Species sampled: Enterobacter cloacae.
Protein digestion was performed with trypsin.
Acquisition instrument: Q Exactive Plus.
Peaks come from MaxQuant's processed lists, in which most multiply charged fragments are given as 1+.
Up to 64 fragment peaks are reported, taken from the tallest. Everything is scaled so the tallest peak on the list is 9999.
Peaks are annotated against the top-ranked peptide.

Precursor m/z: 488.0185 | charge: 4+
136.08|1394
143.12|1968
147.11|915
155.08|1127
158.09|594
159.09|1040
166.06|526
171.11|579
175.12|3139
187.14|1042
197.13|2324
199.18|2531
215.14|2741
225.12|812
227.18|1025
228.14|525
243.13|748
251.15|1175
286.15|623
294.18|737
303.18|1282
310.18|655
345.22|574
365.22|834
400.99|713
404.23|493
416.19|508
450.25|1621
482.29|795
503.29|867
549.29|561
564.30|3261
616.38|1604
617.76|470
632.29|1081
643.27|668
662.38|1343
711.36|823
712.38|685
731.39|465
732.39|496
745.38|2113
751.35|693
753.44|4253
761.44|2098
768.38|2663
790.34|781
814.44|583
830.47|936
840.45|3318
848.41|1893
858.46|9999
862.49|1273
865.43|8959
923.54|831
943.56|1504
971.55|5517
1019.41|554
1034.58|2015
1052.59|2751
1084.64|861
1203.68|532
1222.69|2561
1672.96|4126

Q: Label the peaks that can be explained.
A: 175.12 (y1 +R); 303.18 (y2 +Q); 450.25 (y3 +F); 564.30 (y4 +N); 711.36 (y5 +F); 768.38 (y6 +G); 865.43 (y7 +P); 227.18 (b2 +II); 858.46 (b8); 971.55 (b9 +L); 1084.64 (b10 +I); 158.09 (y1-NH3); 286.15 (y2-NH3); 751.35 (y6-NH3); 848.41 (y7-NH3); 840.45 (b8-H2O); 199.18 (a2); 143.12 (IG-CO internal); 155.08 (PG internal); 171.11 (IG internal); 416.19 (PGFN internal)

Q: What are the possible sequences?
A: IIGHHATQLIPGFNFQR (confident)

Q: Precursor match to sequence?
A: Expected m/z 488.0181; deviation +0.9 ppm.